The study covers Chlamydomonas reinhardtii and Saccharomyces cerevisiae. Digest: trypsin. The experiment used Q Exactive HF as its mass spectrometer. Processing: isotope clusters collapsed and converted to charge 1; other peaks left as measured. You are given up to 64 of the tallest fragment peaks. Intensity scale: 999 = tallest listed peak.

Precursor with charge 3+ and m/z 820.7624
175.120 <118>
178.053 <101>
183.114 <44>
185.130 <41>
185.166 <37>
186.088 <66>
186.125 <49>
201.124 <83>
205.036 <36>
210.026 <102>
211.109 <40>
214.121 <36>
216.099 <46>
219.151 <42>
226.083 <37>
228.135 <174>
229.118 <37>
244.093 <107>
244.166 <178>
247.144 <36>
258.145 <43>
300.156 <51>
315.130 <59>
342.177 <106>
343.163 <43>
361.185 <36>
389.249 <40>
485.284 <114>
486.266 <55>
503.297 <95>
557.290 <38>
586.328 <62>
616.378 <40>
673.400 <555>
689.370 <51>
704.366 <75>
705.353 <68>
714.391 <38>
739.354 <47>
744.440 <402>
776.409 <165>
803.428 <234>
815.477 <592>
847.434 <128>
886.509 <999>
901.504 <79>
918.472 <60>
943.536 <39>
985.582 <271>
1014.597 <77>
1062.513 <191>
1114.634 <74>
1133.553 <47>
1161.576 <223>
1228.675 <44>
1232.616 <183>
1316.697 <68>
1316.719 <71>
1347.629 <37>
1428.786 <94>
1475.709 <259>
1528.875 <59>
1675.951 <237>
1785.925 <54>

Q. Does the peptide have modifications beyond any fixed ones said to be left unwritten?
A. Modifications to report: none.

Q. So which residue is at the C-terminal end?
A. Arginine, i.e. R.

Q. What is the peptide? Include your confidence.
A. KIADEFVSDGVANEVAAAGINTIR
ID confidence: almost certain

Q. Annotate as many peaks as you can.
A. 175.12 [y1+], 185.13 [internal IA], 186.09 [internal AN], 186.13 [y3-H2O++], 201.12 [internal EV-CO], 211.11 [internal EV-H2O], 214.12 [internal AAA], 216.10 [internal NT], 219.15 [internal FV-CO], 226.08 [internal NE-H2O], 228.14 [internal IN], 229.12 [internal EV], 244.09 [internal NE], 247.14 [internal FV], 300.16 [internal IAD], 315.13 [internal ANE], 342.18 [internal GVAN], 343.16 [internal NEV], 389.25 [y3+], 485.28 [y4-H2O+], 486.27 [y4-NH3+], 503.30 [y4+], 557.29 [b5+], 616.38 [y5+], 673.40 [y6+], 704.37 [b6+], 744.44 [y7+], 803.43 [b7+], 815.48 [y8+], 886.51 [y9+], 985.58 [y10+], 1062.51 [b10+], 1114.63 [y11+], 1161.58 [b11+], 1228.68 [y12+], 1232.62 [b12+], 1475.71 [b14+]

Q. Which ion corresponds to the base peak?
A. m/z 886.509: y9+, the last 9 residues (AAAGINTIR), charge 1+.

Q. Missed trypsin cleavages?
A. The chain stayed uncut after K1, which makes 1.